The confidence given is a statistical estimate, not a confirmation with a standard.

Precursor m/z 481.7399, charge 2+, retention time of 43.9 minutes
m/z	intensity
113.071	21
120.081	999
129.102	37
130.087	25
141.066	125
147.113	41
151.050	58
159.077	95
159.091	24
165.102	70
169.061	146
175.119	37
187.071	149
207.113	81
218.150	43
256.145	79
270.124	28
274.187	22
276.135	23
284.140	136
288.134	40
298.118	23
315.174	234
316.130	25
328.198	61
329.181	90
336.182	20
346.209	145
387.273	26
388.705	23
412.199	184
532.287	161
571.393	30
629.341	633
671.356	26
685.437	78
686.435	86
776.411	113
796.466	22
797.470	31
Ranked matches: {"(ac)-GSFPWQAK": 0.99}
Calculated mass: 961.4658 Da
Mass error: -0.5 ppm
Intensity explained: 80%
Bonds covered: 6 of 7
Order not fixed by the main ion series: G1-S2
Fragment ions: imm F (120.08), y(1)-18 (129.10), y(1)-17 (130.09), y(1) (147.11), a(2) (159.08), imm W (159.09), b(2)-18 (169.06), b(2) (187.07), y(2) (218.15), internal PW-28 (256.15), internal PW (284.14), y(5)^2 (315.17), b(3)-18 (316.13), y(3)-18 (328.20), y(3)-17 (329.18), y(3) (346.21), y(6)^2 (388.71), internal PWQ (412.20), y(4) (532.29), y(5) (629.34), y(6) (776.41)

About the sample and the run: Source organism: Homo sapiens. Proteins were subjected to digestion with trypsin. Frag. method: HCD.